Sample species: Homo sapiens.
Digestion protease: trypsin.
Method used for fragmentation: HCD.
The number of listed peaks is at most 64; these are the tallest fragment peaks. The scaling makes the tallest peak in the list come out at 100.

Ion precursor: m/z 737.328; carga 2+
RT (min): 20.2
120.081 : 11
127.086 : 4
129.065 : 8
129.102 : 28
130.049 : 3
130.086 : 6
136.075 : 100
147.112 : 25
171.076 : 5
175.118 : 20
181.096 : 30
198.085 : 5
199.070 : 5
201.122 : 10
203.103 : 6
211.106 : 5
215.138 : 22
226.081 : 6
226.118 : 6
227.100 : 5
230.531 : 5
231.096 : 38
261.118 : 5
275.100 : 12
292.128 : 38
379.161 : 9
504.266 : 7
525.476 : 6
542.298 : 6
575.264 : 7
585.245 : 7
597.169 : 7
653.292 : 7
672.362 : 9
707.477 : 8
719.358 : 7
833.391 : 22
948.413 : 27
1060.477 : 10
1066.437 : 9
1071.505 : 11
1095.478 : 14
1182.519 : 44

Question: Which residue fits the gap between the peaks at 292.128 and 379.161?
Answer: Spacing 87.033 -> serine (S), residue mass 87.032.

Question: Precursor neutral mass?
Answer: Subtract 1.00728 from the m/z and multiply the result by 2: 1472.641 Da.

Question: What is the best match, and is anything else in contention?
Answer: YQSFN(deam)NQSDLEK - 0.95

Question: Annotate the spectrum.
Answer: Imm-F = 120.081 | y1-H2O = 129.102 | y1-NH3 = 130.086 | Imm-Y = 136.075 | y1 = 147.112 | b2-NH3 = 275.100 | b2 = 292.128 | b3 = 379.161 | y4 = 504.266 | y6 = 719.358 | y7 = 833.391 | y8 = 948.413 | y9 = 1095.478 | y10 = 1182.519